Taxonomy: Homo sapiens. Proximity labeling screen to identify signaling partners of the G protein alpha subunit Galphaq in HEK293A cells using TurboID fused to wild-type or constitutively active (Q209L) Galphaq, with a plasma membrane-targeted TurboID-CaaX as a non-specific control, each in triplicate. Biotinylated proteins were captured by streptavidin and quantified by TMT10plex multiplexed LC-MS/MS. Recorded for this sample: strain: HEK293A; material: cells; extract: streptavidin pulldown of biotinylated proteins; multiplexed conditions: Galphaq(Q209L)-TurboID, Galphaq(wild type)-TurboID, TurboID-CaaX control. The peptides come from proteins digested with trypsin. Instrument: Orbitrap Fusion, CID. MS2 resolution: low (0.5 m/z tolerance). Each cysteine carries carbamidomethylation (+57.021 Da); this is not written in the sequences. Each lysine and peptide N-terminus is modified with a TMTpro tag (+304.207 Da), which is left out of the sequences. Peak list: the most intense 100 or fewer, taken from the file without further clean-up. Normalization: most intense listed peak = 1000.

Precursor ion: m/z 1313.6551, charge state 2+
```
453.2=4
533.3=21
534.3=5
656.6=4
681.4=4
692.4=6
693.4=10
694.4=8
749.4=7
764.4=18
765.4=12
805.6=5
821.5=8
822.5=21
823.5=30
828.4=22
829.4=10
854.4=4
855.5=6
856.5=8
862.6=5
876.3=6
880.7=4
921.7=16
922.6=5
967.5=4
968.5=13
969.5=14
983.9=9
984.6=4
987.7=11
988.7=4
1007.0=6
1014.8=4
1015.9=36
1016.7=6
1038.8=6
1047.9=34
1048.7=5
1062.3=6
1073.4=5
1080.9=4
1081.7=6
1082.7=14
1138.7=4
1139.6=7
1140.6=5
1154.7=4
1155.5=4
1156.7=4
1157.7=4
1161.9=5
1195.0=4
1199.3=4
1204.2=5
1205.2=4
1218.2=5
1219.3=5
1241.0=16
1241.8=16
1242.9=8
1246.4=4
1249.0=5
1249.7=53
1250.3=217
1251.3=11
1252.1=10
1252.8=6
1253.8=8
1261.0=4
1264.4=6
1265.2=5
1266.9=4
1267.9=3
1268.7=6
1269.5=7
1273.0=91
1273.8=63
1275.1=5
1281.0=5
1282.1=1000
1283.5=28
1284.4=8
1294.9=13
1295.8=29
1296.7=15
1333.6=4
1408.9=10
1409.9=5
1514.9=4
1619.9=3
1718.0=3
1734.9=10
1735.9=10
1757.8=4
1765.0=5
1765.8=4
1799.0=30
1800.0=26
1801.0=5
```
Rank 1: LDSELKNM(ox)QDM(ox)VEDYR (confidence 0.90)
Mods: oxidation on M8 and oxidation on M11
Formula: C98[13C]14H182N24[15N]4O39S2
Matched intensity: 7%
Cleavages seen: 2 of 15
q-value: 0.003
Residues the ladder does not order: L1-D2, S3-D10, M11-R16
Peak labels:
- y14(2+), 1047.9
- b10, 1799.0
- b10 13C, 1800.0
- y6, 828.4
- b2, 533.3
- y6 13C, 829.4
- b2 13C, 534.3